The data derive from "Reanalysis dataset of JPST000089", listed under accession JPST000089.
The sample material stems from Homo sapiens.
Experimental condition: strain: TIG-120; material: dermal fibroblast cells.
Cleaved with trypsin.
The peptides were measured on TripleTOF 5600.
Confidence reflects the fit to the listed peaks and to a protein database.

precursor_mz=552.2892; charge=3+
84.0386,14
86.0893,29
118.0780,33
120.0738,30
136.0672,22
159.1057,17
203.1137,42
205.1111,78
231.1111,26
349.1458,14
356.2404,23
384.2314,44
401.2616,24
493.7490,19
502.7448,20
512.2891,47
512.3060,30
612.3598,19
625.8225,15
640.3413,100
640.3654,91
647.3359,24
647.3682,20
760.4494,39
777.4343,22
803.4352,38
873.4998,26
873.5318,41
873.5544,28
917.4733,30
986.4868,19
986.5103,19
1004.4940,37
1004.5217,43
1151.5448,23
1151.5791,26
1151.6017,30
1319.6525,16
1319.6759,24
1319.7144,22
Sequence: RNIQQYNSFVSLSV, confident, 99%
Backbone bonds with an ion: 7 of 13
Protein match: cAMP-dependent protein kinase type I-alpha regulatory subunit (PRKAR1A, P10644)
Residues: 368-381
Neutral mass: 1653.846 Da
Order not fixed by the main ion series: R1-I3, Y6-N7, S11-V14
What each peak is:
  640.3413 b5+
  512.2891 b4+
  384.2314 b3+
  1004.4940 b8+
  917.4733 b7+
  356.2404 a3+
  1151.5448 b9+
  502.7448 b8++
  986.4868 b8-H2O+
  493.7490 b8-H2O++
  1319.6525 b11-H2O+
  625.8225 b10++
  349.1458 int. NSF